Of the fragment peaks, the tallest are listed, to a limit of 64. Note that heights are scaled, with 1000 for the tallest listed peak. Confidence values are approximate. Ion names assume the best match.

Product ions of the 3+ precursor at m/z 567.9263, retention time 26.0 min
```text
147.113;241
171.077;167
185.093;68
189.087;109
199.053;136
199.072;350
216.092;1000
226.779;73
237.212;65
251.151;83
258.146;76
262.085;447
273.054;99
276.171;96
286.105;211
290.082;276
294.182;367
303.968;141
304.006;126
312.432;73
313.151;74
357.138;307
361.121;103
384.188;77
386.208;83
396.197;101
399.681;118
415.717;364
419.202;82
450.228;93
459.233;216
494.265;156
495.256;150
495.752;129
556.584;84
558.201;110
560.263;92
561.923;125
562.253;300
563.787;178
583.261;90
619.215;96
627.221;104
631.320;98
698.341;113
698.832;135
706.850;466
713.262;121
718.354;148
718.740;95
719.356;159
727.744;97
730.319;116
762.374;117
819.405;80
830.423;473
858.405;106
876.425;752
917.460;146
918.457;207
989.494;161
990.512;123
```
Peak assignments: y1 147.113, int TS-H2O 171.077, int TS 189.087, int HL 251.151, a2 262.085, y2-H2O 276.171, b2 290.082, y2 294.182, b6^2+ 357.138, b3 361.121, y4 494.265, y9^2+ 495.256, b5-H2O 558.201, p-H2O^3+ 561.923, p-NH3^3+ 562.253, y10^2+ 563.787, y5 631.320, y13-NH3^2+ 698.341, y13^2+ 706.850, b6 713.262, y6 718.354, y14-H2O^2+ 762.374, y7 819.405, y8-H2O 858.405, y8 876.425, y9 989.494
Leading candidate: C(cam)EATNHLGTSHAEFK (prob. 0.99)
Molecular formula: C71H108N22O25S; Theoretical neutral mass: 1700.7577 Da; Explained intensity: 48%; Protein: Cell adhesion molecule 2a isoform X1 (cadm2a, A0A8M2B1M0); Location: 308-322; Residues whose order the peaks leave open: C1-E2, T4-N5, A12-E13

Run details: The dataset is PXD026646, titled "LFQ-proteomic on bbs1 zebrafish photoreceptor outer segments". The sample was sourced from Danio rerio. Recorded for this sample: material: photoreceptor outer segments (retina); genotype: bbs1 knockout; time: adult, 5 months; extract: sucrose gradient enriched outer segments. Proteins were cut into peptides with trypsin. The peptide ions were fragmented by HCD; the mass spectrometer was Q Exactive HF.